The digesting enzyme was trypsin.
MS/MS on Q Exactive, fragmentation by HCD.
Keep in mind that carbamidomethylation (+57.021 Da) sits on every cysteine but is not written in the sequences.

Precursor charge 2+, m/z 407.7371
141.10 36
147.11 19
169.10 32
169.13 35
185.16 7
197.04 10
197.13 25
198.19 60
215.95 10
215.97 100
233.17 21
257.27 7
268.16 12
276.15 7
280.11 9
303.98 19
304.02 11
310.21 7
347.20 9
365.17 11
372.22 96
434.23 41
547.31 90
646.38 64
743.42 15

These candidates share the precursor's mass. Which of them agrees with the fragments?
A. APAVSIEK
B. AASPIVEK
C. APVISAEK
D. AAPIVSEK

APVISAEK (C). Matches (b and y ions) = 6 for A, 4 for B, 10 for C and 4 for D.

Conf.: 99%
Peak labels:
y1: 147.11
y2: 276.15
y3: 347.20
y4: 434.23
y5: 547.31
y6: 646.38
y7: 743.42
y7^2: 372.22
b2: 169.10
b3: 268.16
a2: 141.10
int. PV-CO: 169.13
int. PV: 197.13
int. PVI: 310.21